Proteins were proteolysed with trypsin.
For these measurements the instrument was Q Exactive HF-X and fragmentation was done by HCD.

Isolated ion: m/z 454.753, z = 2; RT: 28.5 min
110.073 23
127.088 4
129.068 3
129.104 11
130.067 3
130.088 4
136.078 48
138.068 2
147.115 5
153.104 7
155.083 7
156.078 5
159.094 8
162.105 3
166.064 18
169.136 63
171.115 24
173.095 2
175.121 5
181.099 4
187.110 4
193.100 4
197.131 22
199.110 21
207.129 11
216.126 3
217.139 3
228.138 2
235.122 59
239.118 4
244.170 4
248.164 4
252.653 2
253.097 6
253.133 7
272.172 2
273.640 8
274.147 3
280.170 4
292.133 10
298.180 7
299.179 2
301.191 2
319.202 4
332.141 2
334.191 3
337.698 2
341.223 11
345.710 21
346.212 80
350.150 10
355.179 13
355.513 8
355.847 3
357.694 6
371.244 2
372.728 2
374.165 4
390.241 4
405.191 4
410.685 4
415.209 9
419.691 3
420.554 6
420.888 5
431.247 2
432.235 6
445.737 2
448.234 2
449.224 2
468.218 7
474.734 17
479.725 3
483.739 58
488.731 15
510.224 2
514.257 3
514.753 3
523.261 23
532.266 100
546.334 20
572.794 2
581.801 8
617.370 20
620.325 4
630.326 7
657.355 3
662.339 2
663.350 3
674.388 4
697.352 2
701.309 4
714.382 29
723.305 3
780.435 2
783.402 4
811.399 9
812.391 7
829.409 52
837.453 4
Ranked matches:
- AGYAGVAATK: 90%
Modified residues: none
Explained intensity: 13%
Cleavages seen: 8 of 9
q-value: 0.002
Precursor neutral mass: 907.491 Da
Order not shown by the fragments: G5-V6
Peak annotations: 147.115 is y1 +K, 248.164 is y2 +T, 319.202 is y3 +A, 390.241 is y4 +A, 546.334 is y6 +GV, 617.370 is y7 +A, 780.435 is y8 +Y, 837.453 is y9 +G, 129.068 is b2 +AG, 292.133 is b3 +Y, 129.104 is y1-H2O, 130.088 is y1-NH3, 301.191 is y3-H2O, 136.078 is Y immonium